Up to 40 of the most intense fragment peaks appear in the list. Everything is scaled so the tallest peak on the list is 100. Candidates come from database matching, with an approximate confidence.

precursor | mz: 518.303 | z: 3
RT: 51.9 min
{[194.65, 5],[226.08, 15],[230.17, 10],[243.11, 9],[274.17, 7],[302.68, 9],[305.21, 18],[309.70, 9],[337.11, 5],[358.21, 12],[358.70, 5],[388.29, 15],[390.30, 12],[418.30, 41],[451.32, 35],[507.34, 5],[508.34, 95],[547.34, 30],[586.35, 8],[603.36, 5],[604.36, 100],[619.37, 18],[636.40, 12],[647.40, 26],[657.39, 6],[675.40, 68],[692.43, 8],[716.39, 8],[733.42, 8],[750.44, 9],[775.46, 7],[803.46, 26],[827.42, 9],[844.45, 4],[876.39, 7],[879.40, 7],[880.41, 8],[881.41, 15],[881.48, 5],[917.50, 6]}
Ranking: {"[TMTpro]-IEGAQNQGK[TMTpro]": "99%"}
Molecular formula: C54[13C]14H115N15[15N]4O21
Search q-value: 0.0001
Taxon: Mus musculus
Neutral mass: 1551.887 Da
Labelled peaks: 243.11: internal-QN, 305.21: cleaved tag, 390.30: a1, 418.30: b1, 451.32: y1, 508.34: y2, 547.34: b2, 586.35: b3-H2O, 604.36: b3, 619.37: y3-NH3, 636.40: y3, 647.40: a4, 657.39: b4-H2O, 675.40: b4, 733.42: y4-NH3, 750.44: y4, 775.46: a5, 803.46: b5, 917.50: b6

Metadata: Biological source: Mus musculus. Conditions of this sample: material: pancreas tissue; extract: phosphopeptide enrichment (Fe-NTA). Enzymatic digestion was performed using trypsin. Instrument: Orbitrap Fusion Lumos; fragmentation: HCD.